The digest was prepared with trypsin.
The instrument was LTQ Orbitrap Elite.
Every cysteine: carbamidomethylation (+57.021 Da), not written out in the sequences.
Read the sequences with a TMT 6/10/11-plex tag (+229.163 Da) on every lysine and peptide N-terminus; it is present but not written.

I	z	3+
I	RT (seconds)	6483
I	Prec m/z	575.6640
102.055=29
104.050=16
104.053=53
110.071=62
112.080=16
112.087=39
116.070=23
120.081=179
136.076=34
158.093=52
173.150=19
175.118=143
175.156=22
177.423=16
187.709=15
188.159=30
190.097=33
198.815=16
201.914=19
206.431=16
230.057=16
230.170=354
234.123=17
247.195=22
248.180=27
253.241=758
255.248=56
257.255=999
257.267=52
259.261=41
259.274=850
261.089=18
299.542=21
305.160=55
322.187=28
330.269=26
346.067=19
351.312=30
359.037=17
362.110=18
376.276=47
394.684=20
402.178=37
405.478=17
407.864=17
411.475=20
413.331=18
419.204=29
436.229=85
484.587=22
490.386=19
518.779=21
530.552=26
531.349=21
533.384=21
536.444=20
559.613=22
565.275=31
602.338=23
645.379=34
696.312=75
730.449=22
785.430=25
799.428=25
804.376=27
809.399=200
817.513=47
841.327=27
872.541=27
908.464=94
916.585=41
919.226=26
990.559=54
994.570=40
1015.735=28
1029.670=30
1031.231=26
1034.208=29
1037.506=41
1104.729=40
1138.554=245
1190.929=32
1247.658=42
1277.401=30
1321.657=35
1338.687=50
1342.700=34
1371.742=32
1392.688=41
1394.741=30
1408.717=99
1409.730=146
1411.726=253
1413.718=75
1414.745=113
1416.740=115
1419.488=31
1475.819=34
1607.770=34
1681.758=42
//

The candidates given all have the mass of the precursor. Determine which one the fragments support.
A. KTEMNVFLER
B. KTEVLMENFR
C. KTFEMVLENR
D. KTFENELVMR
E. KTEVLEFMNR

Option B, KTEVLMENFR. Count of matched b and y ions: 5 for A, 13 for B, 3 for C, 3 for D and 9 for E.

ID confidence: 99%
Peak annotations: 102.055: E immonium, 104.053: M immonium, 112.087: R-NH3 immonium, 120.081: F immonium, 158.093: y1-NH3, 175.118: y1, 230.170: whole tag, 305.160: y2-NH3, 322.187: y2, 419.204: y3-NH3, 436.229: y3, 565.275: y4, 645.379: b7^2, 696.312: y5, 809.399: y6, 817.513: b3, 908.464: y7, 916.585: b4, 1029.670: b5, 1037.506: y8, 1138.554: y9